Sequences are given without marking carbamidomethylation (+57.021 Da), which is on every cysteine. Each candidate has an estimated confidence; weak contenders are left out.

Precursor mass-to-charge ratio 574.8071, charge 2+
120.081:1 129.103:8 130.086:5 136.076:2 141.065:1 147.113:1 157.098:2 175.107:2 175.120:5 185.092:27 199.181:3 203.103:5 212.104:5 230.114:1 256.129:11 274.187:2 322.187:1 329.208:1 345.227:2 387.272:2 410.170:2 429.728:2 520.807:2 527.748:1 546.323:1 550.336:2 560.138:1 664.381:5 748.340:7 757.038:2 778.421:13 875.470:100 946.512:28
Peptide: TTAPNNYLVR [0.99]
PTMs: none
Elemental formula: C50H81N15O16
Calculated monoisotopic mass: 1147.5986 Da
Error: +0.9 ppm
Matched intensity: 83%
Cleavages seen: 8 of 9
Source protein: Vesicle-associated membrane protein, putative (PF3D7_1439800, Q8IL71)
Position in protein: 42-51
Protein's organism: Plasmodium falciparum
Annotated peaks: 175.12: y1 | 274.19: y2 | 387.27: y3 | 550.34: y4 | 664.38: y5 | 778.42: y6 | 875.47: y7 | 946.51: y8 | 203.10: b2 | 429.73: y7-NH3++ | 185.09: b2-H2O | 256.13: b3-H2O | 175.11: a2 | 212.10: internal PN | 136.08: immonium Y

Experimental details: Source organism: Plasmodium falciparum 3D7. Recorded for this sample: strain: 3D7; material: schizont-stage parasites (saponin-lysed infected erythrocytes); treatment: vehicle (DMSO); time: 11 hours labelling, 34 to 45 hours post-invasion; medium: RPMI 1640 with Albumax II; extract: YnMyr-labelled proteins, neutravidin enriched. The digest was prepared with trypsin. The mass spectrometer used for acquisition was Q Exactive.